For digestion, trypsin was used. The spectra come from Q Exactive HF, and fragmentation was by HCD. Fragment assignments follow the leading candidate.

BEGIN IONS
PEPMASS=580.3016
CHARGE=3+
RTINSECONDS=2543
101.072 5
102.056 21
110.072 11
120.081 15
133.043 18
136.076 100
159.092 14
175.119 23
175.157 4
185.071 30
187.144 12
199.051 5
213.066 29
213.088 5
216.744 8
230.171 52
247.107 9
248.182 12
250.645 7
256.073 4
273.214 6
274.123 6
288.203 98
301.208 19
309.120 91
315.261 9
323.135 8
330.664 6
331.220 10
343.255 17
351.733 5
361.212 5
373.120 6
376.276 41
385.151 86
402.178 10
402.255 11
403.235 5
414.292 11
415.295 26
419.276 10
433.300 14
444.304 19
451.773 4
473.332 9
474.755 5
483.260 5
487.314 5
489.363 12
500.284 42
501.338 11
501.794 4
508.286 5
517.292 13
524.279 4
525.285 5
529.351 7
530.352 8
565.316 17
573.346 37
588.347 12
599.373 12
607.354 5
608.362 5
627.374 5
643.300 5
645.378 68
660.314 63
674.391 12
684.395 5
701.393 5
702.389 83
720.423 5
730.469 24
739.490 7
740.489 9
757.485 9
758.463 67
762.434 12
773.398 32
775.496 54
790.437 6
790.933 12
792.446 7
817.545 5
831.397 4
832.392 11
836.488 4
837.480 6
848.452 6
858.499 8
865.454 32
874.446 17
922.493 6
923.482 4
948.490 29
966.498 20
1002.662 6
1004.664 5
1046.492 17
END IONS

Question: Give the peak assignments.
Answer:
- 175.12: y1
- 288.20: y2
- 403.24: y3
- 500.28: y4
- 250.65: y4^2
- 660.31: y5
- 330.66: y5^2
- 773.40: y6
- 874.45: y7
- 331.22: b1
- 444.30: b2
- 573.35: b3
- 702.39: b4
- 865.45: b5
- 966.50: b6
- 483.26: y4-17
- 948.49: b6-18
- 674.39: a4
- 373.12: internal-C[+57.0215]PD
- 102.06: E immonium
- 133.04: C(cam) immonium
- 136.08: Y immonium
- 230.17: cleaved tag

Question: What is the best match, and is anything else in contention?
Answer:
- [+229.1629]-TIEEYTIC[+57.0215]PDLR, secure, 99%

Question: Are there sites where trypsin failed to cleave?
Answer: The peptide contains none.

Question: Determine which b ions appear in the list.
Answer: b1, b2, b3, b4, b5 and b6.

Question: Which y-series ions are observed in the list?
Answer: y1, y2, y3, y4, y5, y6 and y7.

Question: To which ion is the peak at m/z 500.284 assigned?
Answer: m/z 500.284 corresponds to y4, i.e. the last 4 residues (PDLR), charge 1+.